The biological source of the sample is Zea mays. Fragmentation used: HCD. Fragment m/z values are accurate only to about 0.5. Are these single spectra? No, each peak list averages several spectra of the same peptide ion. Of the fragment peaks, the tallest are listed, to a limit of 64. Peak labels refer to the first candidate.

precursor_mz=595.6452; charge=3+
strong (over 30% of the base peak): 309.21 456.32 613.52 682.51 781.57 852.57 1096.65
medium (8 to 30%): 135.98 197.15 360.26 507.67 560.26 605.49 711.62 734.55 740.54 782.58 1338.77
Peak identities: 456.32 (y4); 560.26 (b5); 613.52 (y11^2+); 682.51 (y6); 781.57 (y7); 782.58 (y7 13C); 852.57 (y8); 1096.65 (y10); 1338.77 (y12)
Proposed peptide: TVVM[Oxidation]LEDEAVILHSGR 90%
Modified residues: oxidation on M4 | Elemental formula: C76H129N21O26S | Calculated monoisotopic mass: 1783.9138 Da | Intensity explained: 68% | Bonds covered: 7 of 15 | Order taken from the database: T1-M4, D7-E8, H13-R16